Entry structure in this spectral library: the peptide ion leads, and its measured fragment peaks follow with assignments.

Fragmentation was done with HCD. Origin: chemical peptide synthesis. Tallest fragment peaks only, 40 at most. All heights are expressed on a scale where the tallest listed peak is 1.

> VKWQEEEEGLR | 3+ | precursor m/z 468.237
(102.055 0.30) (imm. E)
(120.081 0.36)
(129.102 1.00)
(130.086 0.12)
(136.076 0.26)
(143.118 0.09)
(147.113 0.23)
(157.133 0.10)
(159.091 0.24) (imm. W)
(170.060 0.13)
(173.128 0.11)
(175.119 0.46) (y1+)
(185.128 0.09)
(185.166 0.20)
(201.123 0.13)
(213.087 0.12)
(228.170 0.11) (b2+)
(233.165 0.09)
(241.081 0.21)
(294.181 0.12)
(298.117 0.09)
(315.146 0.09) (internal WQ)
(345.225 0.69) (y3+)
(414.244 0.11) (b3+)
(456.257 0.14) (y4-H2O+)
(474.267 0.62) (y4+)
(542.301 0.09) (b4+)
(559.320 0.10)
(585.300 0.19) (y5-H2O+)
(603.308 0.48) (y5+)
(643.810 0.14) (y10-NH3++)
(644.320 0.09)
(652.318 0.19) (y10++)
(714.341 0.09) (y6-H2O+)
(722.343 0.24)
(732.352 0.23) (y6+)
(821.411 0.09)
(861.397 0.14) (y7+)
(972.442 0.13)
(989.454 0.09) (y8+)
Confidence in the match: very strong

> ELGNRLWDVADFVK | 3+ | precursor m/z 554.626
(120.081 0.06) (imm. F)
(129.102 0.06) (y1-H2O+)
(130.065 0.09)
(147.113 0.07) (y1+)
(159.092 0.37) (imm. W)
(187.086 0.10)
(187.107 0.09) (internal DV-CO)
(197.128 0.19) (y3++)
(215.102 0.05) (internal DV)
(215.139 0.32) (a2+)
(225.123 0.14) (b2-H2O+)
(243.117 0.06)
(243.134 0.09) (b2+)
(246.181 0.09) (y2+)
(276.648 0.11) (b5-H2O++)
(285.087 0.06)
(302.113 0.17) (internal WD)
(319.192 0.05)
(339.694 0.11) (y6++)
(393.249 0.12) (y3+)
(412.232 0.16)
(426.229 0.20) (b7-H2O++)
(475.230 0.06)
(483.743 0.08) (b8-H2O++)
(508.276 0.24) (y4+)
(542.949 0.05)
(552.288 0.38) (b5-H2O+)
(579.313 0.83) (y5+)
(624.840 0.07) (y10++)
(665.372 0.80) (b6-H2O+)
(678.381 0.35) (y6+)
(681.862 0.07) (y11++)
(710.372 1.00) (y12++)
(742.362 0.06)
(766.914 0.08) (y13++)
(793.408 0.70) (y7+)
(837.423 0.06)
(851.452 0.12) (b7-H2O+)
(966.478 0.44) (b8-H2O+)
(979.488 0.16) (y8+)
Confidence in the match: very strong